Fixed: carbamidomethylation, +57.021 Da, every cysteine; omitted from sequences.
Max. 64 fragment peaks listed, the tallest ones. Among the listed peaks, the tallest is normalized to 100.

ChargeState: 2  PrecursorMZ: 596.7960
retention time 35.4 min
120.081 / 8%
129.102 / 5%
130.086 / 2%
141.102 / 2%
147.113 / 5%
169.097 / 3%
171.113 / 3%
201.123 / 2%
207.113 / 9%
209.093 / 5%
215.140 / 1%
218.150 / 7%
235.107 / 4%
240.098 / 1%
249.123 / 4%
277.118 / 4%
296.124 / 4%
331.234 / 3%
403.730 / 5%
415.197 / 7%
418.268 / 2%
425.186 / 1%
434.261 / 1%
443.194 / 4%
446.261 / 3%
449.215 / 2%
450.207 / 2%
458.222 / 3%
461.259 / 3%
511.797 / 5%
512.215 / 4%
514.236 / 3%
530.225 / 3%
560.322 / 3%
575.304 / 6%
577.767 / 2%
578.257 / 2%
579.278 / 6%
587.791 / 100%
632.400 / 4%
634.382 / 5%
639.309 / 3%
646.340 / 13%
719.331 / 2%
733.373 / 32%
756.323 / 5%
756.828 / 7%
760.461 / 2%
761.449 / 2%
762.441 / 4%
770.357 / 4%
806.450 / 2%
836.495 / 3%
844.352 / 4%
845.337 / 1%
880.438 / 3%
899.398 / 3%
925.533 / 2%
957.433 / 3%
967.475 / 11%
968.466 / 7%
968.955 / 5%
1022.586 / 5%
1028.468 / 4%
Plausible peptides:
1) QPSFSAEDIAK: very strong, 99%
Mods: none
Protein: DNA replication licensing factor MCM3 (MCM3, P25205)
Taxon: Homo sapiens
What each peak is:
* 120.081 = immonium F
* 129.102 = y1-18
* 130.086 = y1-17
* 147.113 = y1
* 201.123 = y2-17
* 207.113 = internal SF-28
* 209.093 = b2-17
* 218.150 = y2
* 235.107 = internal SF
* 296.124 = b3-17
* 331.234 = y3
* 443.194 = b4-17
* 446.261 = y4
* 530.225 = b5-17
* 575.304 = y5
* 587.791 = precursor-18^2
* 646.340 = y6
* 733.373 = y7
* 844.352 = b8-18
* 845.337 = b8-17
* 880.438 = y8
* 957.433 = b9-18
* 967.475 = y9
* 1028.468 = b10-18

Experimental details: Taxon: Homo sapiens. Tandem mass spectra were obtained by HCD.